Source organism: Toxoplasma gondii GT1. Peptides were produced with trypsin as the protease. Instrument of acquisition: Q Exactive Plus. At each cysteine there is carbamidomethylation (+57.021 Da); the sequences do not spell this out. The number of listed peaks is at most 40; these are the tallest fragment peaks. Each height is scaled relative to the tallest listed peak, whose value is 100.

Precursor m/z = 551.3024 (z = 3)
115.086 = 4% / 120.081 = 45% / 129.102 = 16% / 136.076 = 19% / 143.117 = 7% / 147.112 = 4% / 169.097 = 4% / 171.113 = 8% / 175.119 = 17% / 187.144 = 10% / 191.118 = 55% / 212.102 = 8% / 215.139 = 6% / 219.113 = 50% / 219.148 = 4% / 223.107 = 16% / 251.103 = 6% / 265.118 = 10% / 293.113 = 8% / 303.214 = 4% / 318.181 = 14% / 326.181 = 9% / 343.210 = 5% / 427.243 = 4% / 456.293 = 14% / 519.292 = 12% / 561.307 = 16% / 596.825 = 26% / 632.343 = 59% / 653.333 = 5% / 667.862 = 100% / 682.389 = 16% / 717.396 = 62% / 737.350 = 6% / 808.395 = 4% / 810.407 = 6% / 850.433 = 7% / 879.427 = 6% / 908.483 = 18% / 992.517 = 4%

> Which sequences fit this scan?
* AFVAAAGRPEPELPAR - very high, 99%

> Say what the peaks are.
| m/z | ion |
|---|---|
| 120.081 | Imm-F |
| 143.117 | VA-CO internal |
| 169.097 | PA internal |
| 171.113 | VA internal |
| 175.119 | y1 |
| 191.118 | a2 |
| 219.113 | b2 |
| 318.181 | b3 |
| 326.181 | y3-NH3 |
| 343.210 | y3 |
| 456.293 | y4 |
| 561.307 | y10++ |
| 596.825 | y11++ |
| 632.343 | y12++ |
| 667.862 | y13++ |
| 682.389 | y6 |
| 717.396 | y14++ |
| 908.483 | y8 |

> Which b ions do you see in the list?
b2 and b3.

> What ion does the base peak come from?
The ion y13++ accounts for m/z 667.862: the last 13 residues (AAAGRPEPELPAR), charge 2+.

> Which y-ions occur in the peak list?
y1, y3, y4, y6, y8, y10, y11, y12, y13 and y14.